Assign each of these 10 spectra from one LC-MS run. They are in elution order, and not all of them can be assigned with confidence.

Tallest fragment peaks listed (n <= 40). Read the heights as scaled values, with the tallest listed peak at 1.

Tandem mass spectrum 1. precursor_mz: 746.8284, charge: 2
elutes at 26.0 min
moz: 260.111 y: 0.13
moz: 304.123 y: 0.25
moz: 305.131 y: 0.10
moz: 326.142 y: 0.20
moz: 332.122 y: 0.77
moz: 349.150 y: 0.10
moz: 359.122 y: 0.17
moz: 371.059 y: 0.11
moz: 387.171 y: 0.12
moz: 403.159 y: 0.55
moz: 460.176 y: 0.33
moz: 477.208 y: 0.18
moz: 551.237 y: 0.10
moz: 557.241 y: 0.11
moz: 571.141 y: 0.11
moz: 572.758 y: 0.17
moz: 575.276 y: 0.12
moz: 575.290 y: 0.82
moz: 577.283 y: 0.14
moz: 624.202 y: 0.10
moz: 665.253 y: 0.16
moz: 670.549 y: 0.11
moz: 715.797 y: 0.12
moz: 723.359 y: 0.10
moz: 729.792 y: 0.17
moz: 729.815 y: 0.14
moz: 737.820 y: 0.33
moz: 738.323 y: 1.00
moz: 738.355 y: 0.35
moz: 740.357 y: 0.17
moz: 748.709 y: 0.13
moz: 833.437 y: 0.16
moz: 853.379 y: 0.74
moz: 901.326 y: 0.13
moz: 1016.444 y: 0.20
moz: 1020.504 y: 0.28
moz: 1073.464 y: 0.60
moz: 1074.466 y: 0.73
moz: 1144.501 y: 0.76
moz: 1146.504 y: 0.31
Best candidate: [Carbamidomethyl]-QYAGYDYSQQGR
Match confidence: toss-up
Peak annotations:
- y5, 575.290
- y6 +Y, 738.355
- y7 +D, 853.379
- y8 +Y, 1016.444
- y9 +G, 1073.464
- y10 +A, 1144.501
- y10 2+, 572.758
- b2 +[Carbamidomethyl]-QY, 349.150
- b4 +AG, 477.208
- b2-NH3, 332.122
- b3-NH3, 403.159
- parent-H2O 2+, 737.820
- y9 isotope, 1074.466

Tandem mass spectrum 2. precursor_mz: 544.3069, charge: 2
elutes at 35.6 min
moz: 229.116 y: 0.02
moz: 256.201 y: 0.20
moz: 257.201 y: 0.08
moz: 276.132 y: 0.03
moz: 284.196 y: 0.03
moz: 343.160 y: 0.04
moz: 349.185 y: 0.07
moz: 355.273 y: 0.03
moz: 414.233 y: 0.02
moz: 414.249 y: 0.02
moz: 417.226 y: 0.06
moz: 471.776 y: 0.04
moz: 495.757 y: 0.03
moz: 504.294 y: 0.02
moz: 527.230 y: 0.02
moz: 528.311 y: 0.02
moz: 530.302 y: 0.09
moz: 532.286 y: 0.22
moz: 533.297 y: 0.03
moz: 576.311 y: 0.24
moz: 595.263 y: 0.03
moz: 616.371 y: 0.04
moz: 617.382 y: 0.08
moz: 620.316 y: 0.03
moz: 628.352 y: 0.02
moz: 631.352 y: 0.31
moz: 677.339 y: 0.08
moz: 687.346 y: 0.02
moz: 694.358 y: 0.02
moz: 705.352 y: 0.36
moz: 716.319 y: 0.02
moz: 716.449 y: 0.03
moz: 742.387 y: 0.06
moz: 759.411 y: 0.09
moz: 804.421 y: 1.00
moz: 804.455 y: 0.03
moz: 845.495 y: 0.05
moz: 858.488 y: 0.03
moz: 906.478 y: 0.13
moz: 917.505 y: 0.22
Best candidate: [Carbamidomethyl]-LIVENLSSR
Match confidence: very likely
Peak annotations:
- y3 +SSR, 349.185
- y5 +NL, 576.311
- y6 +E, 705.352
- y7 +V, 804.421
- y8 +I, 917.505
- b2 +[Carbamidomethyl]-LI, 284.196
- y6-H2O, 687.346
- a2, 256.201
- a3, 355.273
- internal VE, 229.116
- internal VEN, 343.160

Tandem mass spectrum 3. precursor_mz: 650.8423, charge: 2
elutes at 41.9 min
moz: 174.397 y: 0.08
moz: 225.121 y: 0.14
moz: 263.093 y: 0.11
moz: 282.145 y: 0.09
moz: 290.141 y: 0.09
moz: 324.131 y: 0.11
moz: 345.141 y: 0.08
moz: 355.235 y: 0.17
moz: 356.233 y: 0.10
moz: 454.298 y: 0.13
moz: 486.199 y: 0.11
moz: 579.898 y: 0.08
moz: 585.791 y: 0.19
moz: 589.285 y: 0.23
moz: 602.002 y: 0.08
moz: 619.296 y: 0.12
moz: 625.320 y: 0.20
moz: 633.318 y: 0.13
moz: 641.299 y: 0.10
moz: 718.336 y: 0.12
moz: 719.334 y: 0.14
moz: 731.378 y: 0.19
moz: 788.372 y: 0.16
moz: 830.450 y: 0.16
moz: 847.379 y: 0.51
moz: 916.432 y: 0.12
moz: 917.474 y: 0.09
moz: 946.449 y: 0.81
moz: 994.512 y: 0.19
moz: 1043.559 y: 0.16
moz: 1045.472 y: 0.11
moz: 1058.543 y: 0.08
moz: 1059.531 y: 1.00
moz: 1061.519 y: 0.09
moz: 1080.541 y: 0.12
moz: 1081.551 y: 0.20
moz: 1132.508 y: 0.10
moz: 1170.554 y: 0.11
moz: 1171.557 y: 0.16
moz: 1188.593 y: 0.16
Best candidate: IQLVEEE[Carbamidomethyl]LDR
Match confidence: toss-up
Other contenders: IQLVEEELD[Carbamidomethyl]R - long shot; IQLVEE[Carbamidomethyl]ELDR - long shot
Positional isomers that this scan does not fully resolve.
Peak annotations (first sequence):
- y2 +DR, 290.141
- y4 +E[Carbamidomethyl]L, 589.285
- y5 +E, 718.336
- y6 +E, 847.379
- y7 +V, 946.449
- y8 +L, 1059.531
- b3 +IQL, 355.235
- b4 +V, 454.298
- y9-NH3, 1170.554
- y9-NH3 2+, 585.791
- b2-NH3, 225.121
- b8-NH3, 994.512

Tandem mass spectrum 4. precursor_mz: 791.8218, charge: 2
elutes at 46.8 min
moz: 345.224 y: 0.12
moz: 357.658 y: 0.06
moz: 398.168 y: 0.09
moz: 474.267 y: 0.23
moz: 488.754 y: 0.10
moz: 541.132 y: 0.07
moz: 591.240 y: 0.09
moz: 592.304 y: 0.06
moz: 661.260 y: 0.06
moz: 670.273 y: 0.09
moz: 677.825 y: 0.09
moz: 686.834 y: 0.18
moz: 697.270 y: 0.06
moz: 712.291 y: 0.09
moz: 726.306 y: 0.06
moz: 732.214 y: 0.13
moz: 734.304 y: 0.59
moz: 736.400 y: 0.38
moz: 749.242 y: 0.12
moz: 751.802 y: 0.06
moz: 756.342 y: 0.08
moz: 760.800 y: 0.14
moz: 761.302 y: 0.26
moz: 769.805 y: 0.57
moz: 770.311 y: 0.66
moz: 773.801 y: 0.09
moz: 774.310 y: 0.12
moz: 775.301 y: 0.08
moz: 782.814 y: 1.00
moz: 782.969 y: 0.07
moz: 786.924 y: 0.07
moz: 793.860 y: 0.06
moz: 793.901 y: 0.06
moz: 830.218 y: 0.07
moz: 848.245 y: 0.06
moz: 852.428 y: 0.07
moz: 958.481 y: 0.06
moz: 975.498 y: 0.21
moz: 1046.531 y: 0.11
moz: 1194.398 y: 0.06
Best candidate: no confident match

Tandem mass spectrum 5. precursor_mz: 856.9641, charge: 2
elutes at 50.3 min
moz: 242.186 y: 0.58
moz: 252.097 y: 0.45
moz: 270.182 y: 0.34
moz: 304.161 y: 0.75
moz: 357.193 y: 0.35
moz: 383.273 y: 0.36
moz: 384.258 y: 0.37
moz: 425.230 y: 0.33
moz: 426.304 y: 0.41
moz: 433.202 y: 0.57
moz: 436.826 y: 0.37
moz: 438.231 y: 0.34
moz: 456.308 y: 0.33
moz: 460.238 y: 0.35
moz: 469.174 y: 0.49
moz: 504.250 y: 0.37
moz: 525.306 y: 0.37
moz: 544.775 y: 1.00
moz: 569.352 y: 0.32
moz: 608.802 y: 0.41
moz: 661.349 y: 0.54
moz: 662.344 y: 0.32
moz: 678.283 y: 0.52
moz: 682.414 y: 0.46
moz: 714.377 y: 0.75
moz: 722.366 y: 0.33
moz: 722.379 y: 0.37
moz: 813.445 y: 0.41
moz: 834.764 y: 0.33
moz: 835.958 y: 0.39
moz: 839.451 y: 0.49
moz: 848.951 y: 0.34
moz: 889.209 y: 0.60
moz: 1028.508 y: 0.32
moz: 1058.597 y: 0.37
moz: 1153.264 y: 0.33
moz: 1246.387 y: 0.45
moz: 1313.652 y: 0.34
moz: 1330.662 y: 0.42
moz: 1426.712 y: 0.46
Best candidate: [Carbamidomethyl]-LVILEGELERAEER
Match confidence: likely
Peak annotations:
- y2 +ER, 304.161
- y3 +E, 433.202
- y4 +A, 504.250
- y9 2+, 544.775
- y11 +LE, 1330.662
- y12 2+ +I, 722.379
- b2 +[Carbamidomethyl]-LV, 270.182
- b3 +I, 383.273
- b6 +LEG, 682.414
- y11-NH3, 1313.652
- y12-NH3, 1426.712
- a2, 242.186

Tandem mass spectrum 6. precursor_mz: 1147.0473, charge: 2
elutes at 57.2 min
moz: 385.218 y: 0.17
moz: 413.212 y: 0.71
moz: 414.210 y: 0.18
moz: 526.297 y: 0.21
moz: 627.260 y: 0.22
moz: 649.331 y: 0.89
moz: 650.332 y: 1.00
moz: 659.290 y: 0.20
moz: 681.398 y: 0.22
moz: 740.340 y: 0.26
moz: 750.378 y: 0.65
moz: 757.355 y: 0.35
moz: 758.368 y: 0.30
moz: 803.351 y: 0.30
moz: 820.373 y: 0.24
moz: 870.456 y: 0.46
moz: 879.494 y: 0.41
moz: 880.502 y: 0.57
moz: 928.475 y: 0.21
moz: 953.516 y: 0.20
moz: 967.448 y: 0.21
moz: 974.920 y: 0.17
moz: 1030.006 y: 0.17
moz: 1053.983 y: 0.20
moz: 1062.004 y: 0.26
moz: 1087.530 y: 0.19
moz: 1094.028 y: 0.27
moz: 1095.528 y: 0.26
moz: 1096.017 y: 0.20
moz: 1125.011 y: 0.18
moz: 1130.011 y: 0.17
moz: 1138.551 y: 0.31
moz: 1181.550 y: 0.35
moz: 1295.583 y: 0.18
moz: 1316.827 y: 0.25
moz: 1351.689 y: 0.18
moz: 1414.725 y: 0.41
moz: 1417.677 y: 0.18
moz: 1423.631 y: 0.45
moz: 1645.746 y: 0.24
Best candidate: GNQLC[Carbamidomethyl]ALLGADSDVETPSNFGK
Match confidence: very likely
Peak annotations:
- y6, 649.331
- y7 +T, 750.378
- y12, 1295.583
- y14 +GA, 1423.631
- b4, 413.212
- b7 +C[Carbamidomethyl]AL, 757.355
- b8 +L, 870.456
- b6-NH3, 627.260
- b7-NH3, 740.340
- b11-H2O, 1095.528
- a4, 385.218
- parent-NH3 2+, 1138.551

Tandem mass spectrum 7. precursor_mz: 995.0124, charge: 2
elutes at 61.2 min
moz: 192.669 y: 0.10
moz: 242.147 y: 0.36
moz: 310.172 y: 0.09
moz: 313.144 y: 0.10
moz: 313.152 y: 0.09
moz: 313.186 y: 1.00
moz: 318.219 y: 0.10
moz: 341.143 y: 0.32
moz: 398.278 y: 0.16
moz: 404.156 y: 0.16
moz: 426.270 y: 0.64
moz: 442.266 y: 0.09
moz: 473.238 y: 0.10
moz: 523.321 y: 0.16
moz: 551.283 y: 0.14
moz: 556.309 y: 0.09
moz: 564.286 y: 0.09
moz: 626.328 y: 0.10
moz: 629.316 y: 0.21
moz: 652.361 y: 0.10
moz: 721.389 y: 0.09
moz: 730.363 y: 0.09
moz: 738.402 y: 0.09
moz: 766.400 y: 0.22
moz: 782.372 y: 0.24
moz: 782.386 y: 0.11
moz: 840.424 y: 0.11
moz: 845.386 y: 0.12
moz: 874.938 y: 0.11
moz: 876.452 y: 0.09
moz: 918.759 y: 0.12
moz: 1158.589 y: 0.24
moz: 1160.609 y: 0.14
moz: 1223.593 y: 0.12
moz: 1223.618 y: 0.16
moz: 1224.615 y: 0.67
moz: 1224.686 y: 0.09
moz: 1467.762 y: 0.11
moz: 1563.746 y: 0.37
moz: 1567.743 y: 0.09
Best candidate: [Carbamidomethyl]-LAALPENPPAIDWAYYK
Match confidence: likely
Peak annotations:
- y2 +YK, 310.172
- y3 +Y, 473.238
- y5 +WA, 730.363
- y6 +D, 845.386
- y10, 1223.618
- y13 +PEN, 1563.746
- y13 2+, 782.372
- b2 +[Carbamidomethyl]-LA, 242.147
- b3 +A, 313.186
- b4 +L, 426.270
- b5 +P, 523.321
- b6 +E, 652.361
- b7 +N, 766.400
- a4, 398.278
- internal PEN, 341.143

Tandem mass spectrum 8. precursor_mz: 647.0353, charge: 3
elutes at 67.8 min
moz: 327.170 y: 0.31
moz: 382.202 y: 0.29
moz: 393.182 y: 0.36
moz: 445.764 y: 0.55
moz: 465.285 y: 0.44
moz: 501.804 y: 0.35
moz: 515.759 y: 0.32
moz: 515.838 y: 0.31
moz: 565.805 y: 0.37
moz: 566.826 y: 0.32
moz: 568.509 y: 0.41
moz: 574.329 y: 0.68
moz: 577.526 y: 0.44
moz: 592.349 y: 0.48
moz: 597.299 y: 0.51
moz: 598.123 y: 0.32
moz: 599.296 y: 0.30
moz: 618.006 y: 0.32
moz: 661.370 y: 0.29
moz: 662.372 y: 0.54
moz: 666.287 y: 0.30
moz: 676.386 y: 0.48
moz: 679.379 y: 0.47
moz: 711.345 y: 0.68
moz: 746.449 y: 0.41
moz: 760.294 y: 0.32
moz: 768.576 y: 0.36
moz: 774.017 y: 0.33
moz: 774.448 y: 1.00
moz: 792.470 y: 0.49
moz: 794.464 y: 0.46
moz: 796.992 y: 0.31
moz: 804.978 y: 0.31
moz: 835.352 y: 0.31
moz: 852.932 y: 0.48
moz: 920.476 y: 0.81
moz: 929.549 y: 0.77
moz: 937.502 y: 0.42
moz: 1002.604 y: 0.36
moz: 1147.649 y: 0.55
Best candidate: EHLLVSIPLLINHLQAE
Match confidence: very likely
Peak annotations:
- y5, 597.299
- y6 +N, 711.345
- y8 +LI, 937.502
- y10 +PL, 1147.649
- y10 2+, 574.329
- b5, 592.349
- b6 +S, 679.379
- b7 +I, 792.470
- b9 +PL, 1002.604
- b9 2+, 501.804
- b14 2+, 796.992
- y8-NH3, 920.476
- b6-H2O, 661.370
- b7-H2O, 774.448

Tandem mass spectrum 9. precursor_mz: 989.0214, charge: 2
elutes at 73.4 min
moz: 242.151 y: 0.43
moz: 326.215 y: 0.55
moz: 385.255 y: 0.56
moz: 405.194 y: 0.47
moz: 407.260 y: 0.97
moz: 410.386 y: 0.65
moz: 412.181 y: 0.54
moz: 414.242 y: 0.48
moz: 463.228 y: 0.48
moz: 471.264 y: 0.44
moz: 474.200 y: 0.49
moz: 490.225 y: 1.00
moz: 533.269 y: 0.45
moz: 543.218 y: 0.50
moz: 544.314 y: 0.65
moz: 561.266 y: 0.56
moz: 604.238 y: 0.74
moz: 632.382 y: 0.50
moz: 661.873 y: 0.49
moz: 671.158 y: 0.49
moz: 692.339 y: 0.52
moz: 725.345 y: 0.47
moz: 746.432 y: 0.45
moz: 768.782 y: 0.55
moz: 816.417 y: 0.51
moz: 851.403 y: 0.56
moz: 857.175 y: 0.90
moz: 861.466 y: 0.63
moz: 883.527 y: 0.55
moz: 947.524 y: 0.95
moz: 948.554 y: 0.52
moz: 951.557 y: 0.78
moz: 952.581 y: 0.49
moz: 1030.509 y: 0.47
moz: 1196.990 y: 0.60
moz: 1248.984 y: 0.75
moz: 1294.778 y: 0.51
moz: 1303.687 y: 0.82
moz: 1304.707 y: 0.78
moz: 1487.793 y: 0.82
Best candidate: DFINALDQLSNPELLFK
Match confidence: likely
Peak annotations:
- y3 +LFK, 407.260
- y6 +PEL, 746.432
- y8 +SN, 947.524
- y11 +DQL, 1303.687
- y13 +AL, 1487.793
- b4, 490.225
- b5 +A, 561.266
- b9, 1030.509
- a5, 533.269

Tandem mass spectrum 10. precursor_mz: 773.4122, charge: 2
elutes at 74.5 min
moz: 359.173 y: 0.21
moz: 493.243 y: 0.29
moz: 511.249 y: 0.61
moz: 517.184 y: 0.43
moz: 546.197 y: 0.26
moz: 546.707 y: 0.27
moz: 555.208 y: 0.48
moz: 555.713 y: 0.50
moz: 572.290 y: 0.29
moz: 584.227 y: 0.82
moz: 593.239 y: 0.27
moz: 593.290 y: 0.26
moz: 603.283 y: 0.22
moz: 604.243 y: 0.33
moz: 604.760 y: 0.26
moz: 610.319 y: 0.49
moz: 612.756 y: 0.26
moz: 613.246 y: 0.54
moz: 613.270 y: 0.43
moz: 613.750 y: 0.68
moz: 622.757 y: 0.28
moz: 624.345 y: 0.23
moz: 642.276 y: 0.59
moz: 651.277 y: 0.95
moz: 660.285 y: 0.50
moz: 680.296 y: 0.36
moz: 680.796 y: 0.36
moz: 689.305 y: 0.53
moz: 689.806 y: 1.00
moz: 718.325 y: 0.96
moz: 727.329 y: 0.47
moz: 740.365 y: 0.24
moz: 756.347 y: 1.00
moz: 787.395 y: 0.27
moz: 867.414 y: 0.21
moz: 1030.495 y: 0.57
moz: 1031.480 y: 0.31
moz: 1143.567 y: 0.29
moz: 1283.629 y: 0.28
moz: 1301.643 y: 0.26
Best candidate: ENPGLVEQYLSAIL
Match confidence: very likely
Peak annotations:
- b5, 511.249
- b6 +V, 610.319
- b8 +EQ, 867.414
- b9 +Y, 1030.495
- b10 +L, 1143.567
- b12 +SA, 1301.643
- b5-H2O, 493.243
- b6-NH3, 593.290
- b12-H2O, 1283.629

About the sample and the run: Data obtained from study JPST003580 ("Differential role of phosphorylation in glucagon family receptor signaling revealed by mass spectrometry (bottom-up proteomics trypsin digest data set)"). Species sampled: Homo sapiens. Experimental condition: strain: FreeStyle 293-F; material: cells; treatment: vehicle (DMSO); time: 10 min. Digestion was done with trypsin.